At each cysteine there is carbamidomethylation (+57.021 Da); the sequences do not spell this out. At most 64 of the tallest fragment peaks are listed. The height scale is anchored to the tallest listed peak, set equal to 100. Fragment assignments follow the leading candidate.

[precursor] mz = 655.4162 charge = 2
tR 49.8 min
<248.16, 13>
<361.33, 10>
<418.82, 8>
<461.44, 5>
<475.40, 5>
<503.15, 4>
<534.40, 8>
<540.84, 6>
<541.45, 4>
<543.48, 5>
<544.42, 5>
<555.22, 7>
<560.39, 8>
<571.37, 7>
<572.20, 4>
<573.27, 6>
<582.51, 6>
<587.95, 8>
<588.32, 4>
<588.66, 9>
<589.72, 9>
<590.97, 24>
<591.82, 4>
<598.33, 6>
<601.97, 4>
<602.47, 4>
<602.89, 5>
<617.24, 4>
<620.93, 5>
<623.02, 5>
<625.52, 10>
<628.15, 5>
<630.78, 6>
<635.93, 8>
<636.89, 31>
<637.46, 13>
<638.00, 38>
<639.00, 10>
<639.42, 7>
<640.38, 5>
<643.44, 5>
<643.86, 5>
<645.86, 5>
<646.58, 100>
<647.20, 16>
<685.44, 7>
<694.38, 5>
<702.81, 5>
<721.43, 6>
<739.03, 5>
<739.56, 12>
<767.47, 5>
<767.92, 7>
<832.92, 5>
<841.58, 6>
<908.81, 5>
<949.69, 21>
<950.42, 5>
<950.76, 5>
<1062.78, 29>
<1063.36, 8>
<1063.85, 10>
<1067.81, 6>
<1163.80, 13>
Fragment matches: 248.16: y2 | 361.33: y3 | 685.44: y6 | 841.58: y7 | 1067.81: y9 | 534.40: y9^2 | 590.97: y10^2 | 625.52: b5 | 739.56: b6 | 949.69: b8 | 1062.78: b9 | 1163.80: b10 | 721.43: b6-18 | 646.58: p-18^2
Call: EILIRNPLLTK
Estimated probability: 0.99
Competing matches: none
PTMs: none; Molecular formula: C60H108N16O16; Precursor mass error: +3.8 ppm; Bond coverage: 8 of 10; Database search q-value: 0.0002; Order taken from the database: P7-L8

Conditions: Organism of origin: Arabidopsis thaliana. The sample: strain: Col-0; material: seedlings; time: 12 days growth; extract: Strep-Tactin affinity purification of TST-AGO1 complexes. Digested with trypsin. The spectra come from Orbitrap Fusion, and fragmentation was by CID. Fragment masses are of low resolution, good to about 0.5 m/z.